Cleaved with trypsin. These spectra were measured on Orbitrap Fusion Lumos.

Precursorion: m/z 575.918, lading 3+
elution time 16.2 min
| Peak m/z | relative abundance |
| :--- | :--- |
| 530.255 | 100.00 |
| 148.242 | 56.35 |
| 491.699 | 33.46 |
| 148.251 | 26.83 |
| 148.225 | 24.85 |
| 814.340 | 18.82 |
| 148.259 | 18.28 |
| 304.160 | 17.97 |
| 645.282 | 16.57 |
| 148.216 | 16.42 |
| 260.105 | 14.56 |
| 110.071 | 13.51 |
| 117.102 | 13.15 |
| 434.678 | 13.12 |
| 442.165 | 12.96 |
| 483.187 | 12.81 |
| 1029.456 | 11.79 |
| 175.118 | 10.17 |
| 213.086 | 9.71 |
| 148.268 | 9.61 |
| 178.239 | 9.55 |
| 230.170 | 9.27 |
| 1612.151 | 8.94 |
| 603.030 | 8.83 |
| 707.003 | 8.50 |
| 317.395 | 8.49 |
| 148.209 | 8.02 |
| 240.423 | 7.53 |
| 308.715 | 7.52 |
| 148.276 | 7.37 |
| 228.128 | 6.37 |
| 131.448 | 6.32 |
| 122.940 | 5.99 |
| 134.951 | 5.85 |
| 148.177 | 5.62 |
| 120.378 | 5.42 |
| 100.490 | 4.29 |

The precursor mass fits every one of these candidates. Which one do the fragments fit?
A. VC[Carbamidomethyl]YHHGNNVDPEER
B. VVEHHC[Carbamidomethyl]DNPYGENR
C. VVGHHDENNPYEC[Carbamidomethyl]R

Answer: A
Matched b and y ions per candidate: 8 for A, 1 for B and 1 for C.

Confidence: 99%
Annotated peaks: immonium H at 110.071, y1 at 175.118, int DP at 213.086, b2 at 260.105, y2 at 304.160, b7 2+ at 434.678, b8-NH3 2+ at 483.187, b8 2+ at 491.699, y4 at 530.255, y5 at 645.282, y9 at 1029.456